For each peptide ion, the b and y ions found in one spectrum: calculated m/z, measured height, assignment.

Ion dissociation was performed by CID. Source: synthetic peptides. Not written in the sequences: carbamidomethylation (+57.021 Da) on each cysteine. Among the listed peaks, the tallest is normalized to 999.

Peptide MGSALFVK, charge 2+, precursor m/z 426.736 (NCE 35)
147.113 [56](y1)  189.069 [194](b2)  246.181 [31](y2)  276.101 [72](b3)  289.189 [7](y5++)  332.705 [30](y6++)
347.138 [23](b4)  361.216 [11](y7++)  393.250 [121](y3)  460.222 [26](b5)  506.334 [115](y4)  577.371 [102](y5)
607.291 [24](b6)  664.403 [382](y6)  706.359 [60](b7)  721.424 [999](y7)

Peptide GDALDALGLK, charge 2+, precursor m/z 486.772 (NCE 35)
147.113 [23](y1)  173.056 [46](b2)  244.093 [171](b3)  251.173 [1](y5++)  260.197 [29](y2)  317.218 [201](y3)
357.177 [187](b4)  365.229 [5](y7++)  400.747 [252](y8++)  430.302 [57](y4)  458.261 [16](y9++)  472.204 [67](b5)
501.340 [158](y5)  543.241 [36](b6)  616.366 [999](y6)  656.325 [123](b7)  713.346 [23](b8)  729.451 [291](y7)
800.488 [189](y8)  826.430 [100](b9)  915.515 [1](y9)

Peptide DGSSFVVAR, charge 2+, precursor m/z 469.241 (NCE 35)
173.056 [70](b2)  175.119 [110](y1)  222.650 [1](y4++)  246.156 [405](y2)  260.088 [115](b3)  296.184 [23](y5++)
339.700 [23](y6++)  345.224 [753](y3)  347.120 [108](b4)  383.216 [91](y7++)  444.293 [999](y4)  494.188 [185](b5)
591.361 [692](y5)  593.257 [191](b6)  678.393 [352](y6)  692.325 [179](b7)  763.362 [66](b8)  765.425 [140](y7)
822.447 [14](y8)